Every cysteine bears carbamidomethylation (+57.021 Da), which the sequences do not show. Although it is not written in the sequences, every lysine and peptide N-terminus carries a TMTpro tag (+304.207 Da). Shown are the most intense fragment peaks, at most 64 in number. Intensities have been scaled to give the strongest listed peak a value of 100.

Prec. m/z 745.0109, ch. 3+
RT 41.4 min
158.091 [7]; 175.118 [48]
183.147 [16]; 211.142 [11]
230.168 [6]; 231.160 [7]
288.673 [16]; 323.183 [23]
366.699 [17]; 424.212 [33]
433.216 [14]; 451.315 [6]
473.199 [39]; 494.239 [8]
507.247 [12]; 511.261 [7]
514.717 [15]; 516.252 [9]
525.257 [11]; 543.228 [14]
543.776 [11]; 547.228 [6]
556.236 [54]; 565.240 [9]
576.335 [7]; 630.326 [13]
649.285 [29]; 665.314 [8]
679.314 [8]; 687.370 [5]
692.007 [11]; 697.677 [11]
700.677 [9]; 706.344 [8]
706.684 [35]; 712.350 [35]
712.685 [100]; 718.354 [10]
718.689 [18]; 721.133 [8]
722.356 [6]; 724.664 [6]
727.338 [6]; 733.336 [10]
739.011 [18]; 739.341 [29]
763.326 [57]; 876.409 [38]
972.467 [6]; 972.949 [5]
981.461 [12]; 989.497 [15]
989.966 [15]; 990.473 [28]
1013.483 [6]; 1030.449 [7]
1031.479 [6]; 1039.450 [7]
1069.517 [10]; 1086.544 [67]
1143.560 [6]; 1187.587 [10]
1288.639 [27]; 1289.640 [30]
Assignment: RDS[Phospho]SDTTPLLNGSSQDR
Match probability: 0.90
Competing matches: RDSS[Phospho]DTTPLLNGSSQDR, probability 0.10
These differ only in where the modification sits.
Elemental formula: C80[13C]7H147N26[15N]2O38P
Calculated mass: 2232.0344 Da
Mass error: -10.5 ppm
Matched intensity: 58%
Source protein: Golgi SNAP receptor complex member 1 (GOSR1, A0AAA9S3D1)
Protein's organism: Bos taurus
Precursor neutral mass: 2232.011 Da
Order taken from the database: S3-D5, G12-D16
Ion assignments, assuming the first:
ion	m/z
y1	175.118
y6	649.285
y7	763.326
y8	876.409
y9	989.497
y10	1086.544
y10++	543.776
y11	1187.587
y12	1288.639
b1++	231.160
b2	576.335
b2++	288.673
b5++	473.199
b9++	679.314
y1-NH3	158.091
y9-NH3	972.467
y10-NH3	1069.517
b3-H3PO4++	323.183
b4-H3PO4++	366.699
b5-H3PO4++	424.212
b6-H2O++	514.717
b7-H3PO4++	525.257
b7-H2O++	565.240
b9-H3PO4++	630.326
b10-NH3++	727.338
parent-H3PO4+++	712.350
parent-H2O+++	739.011
parent-NH3+++	739.341
internal PL-CO	183.147
internal PL	211.142
y12 isotope	1289.640

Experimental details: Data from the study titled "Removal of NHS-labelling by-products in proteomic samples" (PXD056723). The study covers Homo sapiens and Bos taurus. Conditions of this sample: strain: Expi293; material: cell line tryptic peptides; treatment: pooled quench conditions; extract: phosphopeptide enriched (Zr IMAC); pooled channels: Tris, hydroxylamine, methylamine quench. Peptides were produced with trypsin as the protease. Note that the data were acquired on Orbitrap Ascend with HCD fragmentation.